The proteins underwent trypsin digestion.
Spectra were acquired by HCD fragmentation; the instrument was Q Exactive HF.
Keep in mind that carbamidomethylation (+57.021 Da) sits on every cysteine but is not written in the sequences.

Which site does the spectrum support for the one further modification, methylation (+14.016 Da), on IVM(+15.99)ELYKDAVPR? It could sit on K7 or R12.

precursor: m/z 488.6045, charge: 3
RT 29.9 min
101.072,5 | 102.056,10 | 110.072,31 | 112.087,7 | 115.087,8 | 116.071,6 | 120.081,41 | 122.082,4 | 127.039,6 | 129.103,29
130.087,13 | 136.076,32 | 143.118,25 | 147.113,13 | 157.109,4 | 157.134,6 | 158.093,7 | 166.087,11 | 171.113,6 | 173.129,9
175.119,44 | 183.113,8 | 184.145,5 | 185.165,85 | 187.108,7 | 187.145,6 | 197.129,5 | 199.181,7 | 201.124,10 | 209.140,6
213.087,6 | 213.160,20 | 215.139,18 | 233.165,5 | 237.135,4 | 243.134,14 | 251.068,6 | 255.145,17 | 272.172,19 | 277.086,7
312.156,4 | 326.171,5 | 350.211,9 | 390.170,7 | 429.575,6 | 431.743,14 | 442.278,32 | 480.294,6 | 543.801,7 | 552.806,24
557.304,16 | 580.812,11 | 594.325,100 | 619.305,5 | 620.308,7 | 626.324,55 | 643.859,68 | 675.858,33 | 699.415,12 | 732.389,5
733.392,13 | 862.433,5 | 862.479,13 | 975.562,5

IVM(+15.99)ELYK(+14.02)DAVPR, with K7 as the site. For y1 at 175.119, y2 at 272.172 and y4 at 442.278, K7 gives a match and placement on R12 gives none.

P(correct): 90%
Explained peaks: 102.056 imm E; 112.087 imm R-NH3; 136.076 imm Y; 143.118 int. AV-CO; 157.109 y1-H2O; 158.093 y1-NH3; 171.113 int. AV; 175.119 y1; 185.165 a2; 197.129 int. VP; 213.160 b2; 215.139 int. EL-CO; 243.134 int. EL; 255.145 y2-NH3; 272.172 y2; 277.086 int. M(+15.99)E; 350.211 y6^2; 390.170 int. M(+15.99)EL; 431.743 y7^2; 442.278 y4; 543.801 y9-H2O^2; 552.806 y9^2; 557.304 y5; 594.325 y10-CH4SO^2; 626.324 y10^2; 643.859 y11-CH4SO^2; 675.858 y11^2; 699.415 y6; 862.479 y7; 975.562 y8